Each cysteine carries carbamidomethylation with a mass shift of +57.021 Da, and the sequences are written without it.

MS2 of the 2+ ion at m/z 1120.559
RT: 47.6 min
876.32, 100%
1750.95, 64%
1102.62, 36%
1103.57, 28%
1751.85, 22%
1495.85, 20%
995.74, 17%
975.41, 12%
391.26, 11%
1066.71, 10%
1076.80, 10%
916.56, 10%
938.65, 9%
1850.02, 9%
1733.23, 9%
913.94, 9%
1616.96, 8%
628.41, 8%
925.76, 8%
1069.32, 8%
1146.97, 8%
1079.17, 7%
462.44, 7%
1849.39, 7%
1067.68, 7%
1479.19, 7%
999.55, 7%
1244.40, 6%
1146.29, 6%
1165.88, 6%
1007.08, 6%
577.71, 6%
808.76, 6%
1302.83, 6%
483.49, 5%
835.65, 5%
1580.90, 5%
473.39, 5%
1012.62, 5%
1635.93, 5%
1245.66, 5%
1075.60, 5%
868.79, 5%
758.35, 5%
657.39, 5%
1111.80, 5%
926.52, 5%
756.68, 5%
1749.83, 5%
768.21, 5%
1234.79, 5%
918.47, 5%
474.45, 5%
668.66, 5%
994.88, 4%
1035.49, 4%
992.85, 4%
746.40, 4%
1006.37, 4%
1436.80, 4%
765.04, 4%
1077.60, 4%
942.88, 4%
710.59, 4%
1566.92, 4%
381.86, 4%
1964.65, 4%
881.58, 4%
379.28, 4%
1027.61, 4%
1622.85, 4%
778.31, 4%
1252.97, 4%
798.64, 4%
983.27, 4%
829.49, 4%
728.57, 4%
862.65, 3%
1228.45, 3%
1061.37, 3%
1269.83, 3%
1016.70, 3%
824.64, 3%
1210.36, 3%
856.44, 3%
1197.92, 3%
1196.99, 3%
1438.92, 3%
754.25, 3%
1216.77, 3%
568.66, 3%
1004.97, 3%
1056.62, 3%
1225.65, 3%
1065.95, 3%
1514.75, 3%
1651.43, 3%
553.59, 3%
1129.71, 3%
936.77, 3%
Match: FQDVPSAGGESVAGGGTVATALDK[Label:13C(6)]
Confidence: secure
Cleavages seen: 12 of 23; From protein: Calpastatin (Cast, P51125); Organism: Mus musculus; Residues the ladder does not order: F1-D3, P5-S6, G9-S11, T17-V18, A19-K24
Annotation: {"y(8)": 824.64, "y(9) +G": 881.58, "y(10) +G": 938.65, "y(11) +G": 995.74, "y(12) +A": 1066.71, "y(13) +V": 1165.88, "y(16) +GES": 1438.92, "y(17) +G": 1495.85, "y(18) +A": 1566.92, "y(20) +PS": 1750.95, "y(20) 2+": 876.32, "y(21) +V": 1850.02, "b(3) +FQD": 391.26, "b(11)": 1075.60, "b(13) +VA": 1245.66, "b(14) +G": 1302.83, "b(18)": 1616.96, "y(14)-H2O": 1234.79, "y(19)-H2O": 1635.93, "y(21)-H2O 2+": 916.56, "b(4)-NH3": 473.39, "b(6)-NH3": 657.39, "b(7)-NH3": 728.57, "y(12) 13C": 1067.68, "y(20) 13C": 1751.85}

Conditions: Organism of origin: Mus musculus. The peptides come from proteins digested with trypsin. Acquisition was done on LTQ Orbitrap. Fragment masses are of low resolution, good to about 0.5 m/z.